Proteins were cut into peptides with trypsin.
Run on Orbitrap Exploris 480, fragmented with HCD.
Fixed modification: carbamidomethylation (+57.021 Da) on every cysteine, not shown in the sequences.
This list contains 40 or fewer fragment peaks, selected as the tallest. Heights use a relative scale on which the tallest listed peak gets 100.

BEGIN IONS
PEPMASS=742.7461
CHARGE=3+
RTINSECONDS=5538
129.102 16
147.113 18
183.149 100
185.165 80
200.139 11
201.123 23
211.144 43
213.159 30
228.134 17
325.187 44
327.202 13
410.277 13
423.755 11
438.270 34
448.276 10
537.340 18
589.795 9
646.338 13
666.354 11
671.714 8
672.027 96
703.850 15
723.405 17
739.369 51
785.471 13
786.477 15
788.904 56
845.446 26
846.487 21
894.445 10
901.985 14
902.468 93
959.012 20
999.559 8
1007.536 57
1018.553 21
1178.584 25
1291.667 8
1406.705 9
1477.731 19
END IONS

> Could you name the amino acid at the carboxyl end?
Lysine, K.

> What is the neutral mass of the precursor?
The calculation (m/z − 1.00728) × 3 returns 2225.216 Da.

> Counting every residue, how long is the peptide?
A total of 21 residues.

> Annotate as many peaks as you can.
{"147.113": "y1 +K", "448.276": "y4 +TTV", "423.755": "y8^2", "1018.553": "y10 +GN(deam)", "1178.584": "y11 +C", "589.795": "y11^2", "1291.667": "y12 +I", "646.338": "y12^2", "1406.705": "y13 +D", "703.850": "y13^2", "1477.731": "y14 +A", "739.369": "y14^2", "788.904": "y15^2 +V", "845.446": "y16^2 +L", "902.468": "y17^2 +N", "959.012": "y18^2 +I", "1007.536": "y19^2 +P", "672.027": "y19^3", "213.159": "b2 +LV", "537.340": "b5 +PIN", "129.102": "y1-H2O", "185.165": "a2", "183.149": "PI-CO internal", "200.139": "IN-CO internal", "201.123": "VT internal", "211.144": "PI internal", "228.134": "IN internal", "325.187": "PIN internal", "327.202": "NLV internal", "438.270": "PINL internal"}

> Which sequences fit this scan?
LVPINLVADICGN(deam)GKNVTTVK
Estimated confidence: 0.90